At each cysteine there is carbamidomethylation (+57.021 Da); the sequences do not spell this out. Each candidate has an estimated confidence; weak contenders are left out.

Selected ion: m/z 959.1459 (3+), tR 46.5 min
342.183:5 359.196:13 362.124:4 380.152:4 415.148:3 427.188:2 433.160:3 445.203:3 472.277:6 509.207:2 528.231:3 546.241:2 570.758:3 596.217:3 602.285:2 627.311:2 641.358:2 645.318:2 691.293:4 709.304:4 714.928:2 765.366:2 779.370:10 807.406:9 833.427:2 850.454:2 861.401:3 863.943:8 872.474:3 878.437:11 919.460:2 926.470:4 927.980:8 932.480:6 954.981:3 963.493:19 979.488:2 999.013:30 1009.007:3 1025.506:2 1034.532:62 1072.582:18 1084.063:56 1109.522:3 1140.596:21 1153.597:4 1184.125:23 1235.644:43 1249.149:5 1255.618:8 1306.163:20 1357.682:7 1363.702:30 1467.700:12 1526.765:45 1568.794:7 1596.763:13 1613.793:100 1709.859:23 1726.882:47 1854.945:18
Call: YTDESLVAAAQLSYQYISD[Dehydrated]RFLPDK
Estimated probability: 80%
Lower-ranked matches: YTDESLVAAAQLSYQYIS[Dehydrated]DRFLPDK (prob. 5%)
Source protein: Chaperone protein ClpC1, chloroplastic (CLPC1, Q9FI56)
Annotation, assuming the first:
359.196  y3
433.160  internal TDES
472.277  y4
596.217  b5
691.293  b6-H2O
709.304  b6
807.406  y13++
861.401  b8-H2O
863.943  y14++
872.474  y7
919.460  y15-NH3++
927.980  y15++
954.981  y16-NH3++
963.493  y16++
999.013  y17++
1034.532  y18++
1072.582  y9
1084.063  y19++
1140.596  y20++
1184.125  y21++
1235.644  y10
1306.163  y23++
1363.702  y11
1526.765  y12
1596.763  y13-NH3
1613.793  y13
1709.859  y14-NH3
1726.882  y14
1854.945  y15

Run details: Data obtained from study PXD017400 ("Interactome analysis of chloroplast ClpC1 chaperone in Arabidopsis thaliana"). Sample: Arabidopsis thaliana. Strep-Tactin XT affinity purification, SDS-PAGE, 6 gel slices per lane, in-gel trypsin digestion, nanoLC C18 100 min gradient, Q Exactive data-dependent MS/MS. Conditions of this sample: material: rosette leaf, StrepTactin affinity eluate. Peptides were produced with trypsin as the protease. Instrument: Q Exactive.